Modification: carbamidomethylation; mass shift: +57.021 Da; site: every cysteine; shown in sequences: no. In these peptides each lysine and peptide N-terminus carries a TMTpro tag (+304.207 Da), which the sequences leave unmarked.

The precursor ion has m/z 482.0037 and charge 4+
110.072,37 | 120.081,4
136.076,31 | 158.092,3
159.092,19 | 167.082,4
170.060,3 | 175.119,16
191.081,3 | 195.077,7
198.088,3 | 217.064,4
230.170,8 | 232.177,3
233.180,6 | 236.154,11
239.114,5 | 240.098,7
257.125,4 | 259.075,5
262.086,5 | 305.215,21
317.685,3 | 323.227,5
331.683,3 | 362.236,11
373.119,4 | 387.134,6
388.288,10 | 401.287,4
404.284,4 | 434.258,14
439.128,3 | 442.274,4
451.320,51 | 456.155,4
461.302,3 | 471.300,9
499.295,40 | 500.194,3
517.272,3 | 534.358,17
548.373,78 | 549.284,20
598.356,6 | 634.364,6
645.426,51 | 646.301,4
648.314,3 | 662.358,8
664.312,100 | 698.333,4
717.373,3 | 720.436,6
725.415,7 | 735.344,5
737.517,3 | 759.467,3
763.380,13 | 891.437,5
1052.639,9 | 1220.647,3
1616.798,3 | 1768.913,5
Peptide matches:
* EDDVQQM[Oxidation]NPPK [0.99]
Modifications: oxidation on M7
Chemical formula: C69[13C]14H135N17[15N]4O28S
Backbone bonds with an ion: 9 of 10
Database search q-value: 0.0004
Order taken from the database: Q6-M7
Fragment assignments: 257.125: int(QQ) | 262.086: int(M[Oxidation]N) | 305.215: tag ion | 434.258: b1 | 451.320: y1 | 548.373: y2 | 549.284: b2 | 645.426: y3 | 646.301: b3-H2O | 664.312: b3 | 759.467: y4 | 763.380: b4 | 891.437: b5

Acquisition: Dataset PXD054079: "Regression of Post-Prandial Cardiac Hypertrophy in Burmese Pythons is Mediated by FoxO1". Origin (species): Python bivittatus. Conditions of this sample: material: heart ventricle tissue; mixed: pooled feeding timepoints (TMT multiplex). Peptides were produced with trypsin as the protease. Which instrument? Q Exactive HF-X. Fragment m/z values are singly charged equivalents where a charge could be assigned, and as recorded otherwise.